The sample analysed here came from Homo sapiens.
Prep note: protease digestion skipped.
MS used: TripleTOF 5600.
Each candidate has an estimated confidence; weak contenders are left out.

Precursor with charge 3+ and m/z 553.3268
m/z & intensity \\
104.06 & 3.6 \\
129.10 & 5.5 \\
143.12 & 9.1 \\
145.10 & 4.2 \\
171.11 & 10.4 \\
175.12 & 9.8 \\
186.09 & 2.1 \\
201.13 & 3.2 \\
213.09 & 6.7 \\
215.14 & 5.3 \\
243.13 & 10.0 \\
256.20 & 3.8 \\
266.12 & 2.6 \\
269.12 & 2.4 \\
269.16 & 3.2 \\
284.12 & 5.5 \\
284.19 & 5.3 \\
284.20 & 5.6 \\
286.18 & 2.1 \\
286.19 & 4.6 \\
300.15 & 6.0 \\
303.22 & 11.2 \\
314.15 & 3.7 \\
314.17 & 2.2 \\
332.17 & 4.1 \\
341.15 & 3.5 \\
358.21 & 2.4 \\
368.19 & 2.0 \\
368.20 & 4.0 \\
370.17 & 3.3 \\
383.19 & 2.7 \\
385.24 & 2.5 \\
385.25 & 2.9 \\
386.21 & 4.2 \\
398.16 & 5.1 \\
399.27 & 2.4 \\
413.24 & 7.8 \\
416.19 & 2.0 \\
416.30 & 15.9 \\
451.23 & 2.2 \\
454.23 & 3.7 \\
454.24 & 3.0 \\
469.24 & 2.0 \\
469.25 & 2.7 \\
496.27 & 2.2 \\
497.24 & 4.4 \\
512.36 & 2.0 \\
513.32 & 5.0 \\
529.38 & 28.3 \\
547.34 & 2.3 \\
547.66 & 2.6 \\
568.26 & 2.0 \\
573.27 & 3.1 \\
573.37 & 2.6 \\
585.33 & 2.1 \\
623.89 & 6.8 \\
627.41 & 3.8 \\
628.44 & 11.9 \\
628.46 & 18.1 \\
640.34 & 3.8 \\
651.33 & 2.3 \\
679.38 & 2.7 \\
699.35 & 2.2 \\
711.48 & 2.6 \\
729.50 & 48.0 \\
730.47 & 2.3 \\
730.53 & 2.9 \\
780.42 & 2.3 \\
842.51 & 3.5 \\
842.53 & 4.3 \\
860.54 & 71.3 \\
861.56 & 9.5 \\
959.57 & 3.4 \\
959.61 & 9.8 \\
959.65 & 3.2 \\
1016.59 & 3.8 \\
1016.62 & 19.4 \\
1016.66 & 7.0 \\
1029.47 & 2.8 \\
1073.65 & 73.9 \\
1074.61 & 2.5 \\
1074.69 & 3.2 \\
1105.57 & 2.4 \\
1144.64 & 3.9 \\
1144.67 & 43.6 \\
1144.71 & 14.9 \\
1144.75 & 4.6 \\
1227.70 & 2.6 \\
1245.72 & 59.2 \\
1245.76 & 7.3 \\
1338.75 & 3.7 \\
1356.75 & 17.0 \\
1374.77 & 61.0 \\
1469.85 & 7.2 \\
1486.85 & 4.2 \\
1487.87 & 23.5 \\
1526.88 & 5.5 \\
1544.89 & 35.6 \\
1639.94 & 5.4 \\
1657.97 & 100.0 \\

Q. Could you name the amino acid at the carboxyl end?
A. That is arginine (R).

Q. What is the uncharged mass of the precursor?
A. The value is 1656.959 Da, the product of (m/z − 1.00728) and 3.

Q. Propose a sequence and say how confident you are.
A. LGIETAGGVMTVLIKR 99%

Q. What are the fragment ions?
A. y1 175.12; y2 303.22; y3 416.30; y4 529.38; y5 628.46; y6 729.50; y7 860.54; y8 959.61; y9 1016.62; y10 1073.65; y11 1144.67; y12 1245.72; y13 1374.77; y14 1487.87; y15 1544.89; b2 171.11; b3 284.19; b4 413.24; b6 585.33; y2-NH3 286.19; y3-NH3 399.27; y4-NH3 512.36; y6-H2O 711.48; y7-H2O 842.53; y13-H2O 1356.75; y13-NH3++ 679.38; y14-H2O 1469.85; y15-H2O 1526.88; b5-H2O 496.27; b9-H2O 780.42; a2 143.12; a3 256.20; precursor 1657.97; internal IE-CO 215.14; internal IE 243.13; internal GIE 300.15; internal VMT-H2O 314.15; internal VMT 332.17; imm(M) 104.06

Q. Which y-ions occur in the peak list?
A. y1, y2, y3, y4, y5, y6, y7, y8, y9, y10, y11, y12, y13, y14 and y15.

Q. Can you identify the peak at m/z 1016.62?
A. At m/z 1016.62: y9, corresponding to the last 9 residues (GVMTVLIKR), charge 1+.

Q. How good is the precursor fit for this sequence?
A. The theoretical m/z is 553.3272, which gives an error of -0.7 ppm.

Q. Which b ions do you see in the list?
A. b2, b3, b4 and b6.